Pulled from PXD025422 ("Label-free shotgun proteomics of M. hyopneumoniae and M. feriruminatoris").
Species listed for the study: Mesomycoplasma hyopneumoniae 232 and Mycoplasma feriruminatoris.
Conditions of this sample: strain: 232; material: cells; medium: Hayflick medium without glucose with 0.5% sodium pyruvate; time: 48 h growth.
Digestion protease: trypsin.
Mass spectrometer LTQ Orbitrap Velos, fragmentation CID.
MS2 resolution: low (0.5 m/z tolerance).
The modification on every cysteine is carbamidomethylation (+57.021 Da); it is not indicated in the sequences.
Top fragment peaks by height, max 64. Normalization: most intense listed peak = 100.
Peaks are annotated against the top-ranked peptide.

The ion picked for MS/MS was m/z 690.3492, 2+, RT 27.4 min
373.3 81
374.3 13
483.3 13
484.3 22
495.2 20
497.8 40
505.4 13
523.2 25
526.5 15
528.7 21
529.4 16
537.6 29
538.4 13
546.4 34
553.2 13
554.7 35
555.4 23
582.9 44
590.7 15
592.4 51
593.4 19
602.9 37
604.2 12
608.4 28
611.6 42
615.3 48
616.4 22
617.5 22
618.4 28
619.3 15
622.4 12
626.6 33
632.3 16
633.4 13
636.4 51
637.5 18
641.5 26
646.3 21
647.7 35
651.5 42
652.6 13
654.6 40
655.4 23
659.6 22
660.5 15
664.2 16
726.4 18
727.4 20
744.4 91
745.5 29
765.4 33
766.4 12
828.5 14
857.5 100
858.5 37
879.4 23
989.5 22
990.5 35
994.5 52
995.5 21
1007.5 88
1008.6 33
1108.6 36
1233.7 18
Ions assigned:
373.3 y3 +PEK
615.3 y5 +NQ
744.4 y6 +E
857.5 y7 +L
994.5 y8 +H
497.8 y8 2+
1108.6 y9 +N
554.7 y9 2+
611.6 y10 2+ +I
523.2 b5
636.4 b6 +L
765.4 b7 +E
879.4 b8 +N
1007.5 b9 +Q
1233.7 b11 +PE
483.3 y4-H2O
726.4 y6-H2O
505.4 b5-H2O
618.4 b6-H2O
989.5 b9-H2O
990.5 b9-NH3
608.4 a6 or b11-H2O 2+
374.3 y3 isotope
616.4 y5 isotope
637.5 b6 isotope
745.5 y6 isotope
766.4 b7 isotope
858.5 y7 isotope
995.5 y8 isotope
1008.6 b9 isotope
Best candidate: ASINHLENQPEK [high, 99%]
Modifications: none | Calculated monoisotopic mass: 1378.6841 Da | Precursor mass error: -0.2 ppm | Explained intensity: 59% | Backbone bonds with an ion: 9 of 11 | Protein: ATPase dynein-related AAA domain-containing protein (mhp696, Q5ZZL2) | Organism: Mesomycoplasma hyopneumoniae | Order taken from the database: A1-S2, P10-E11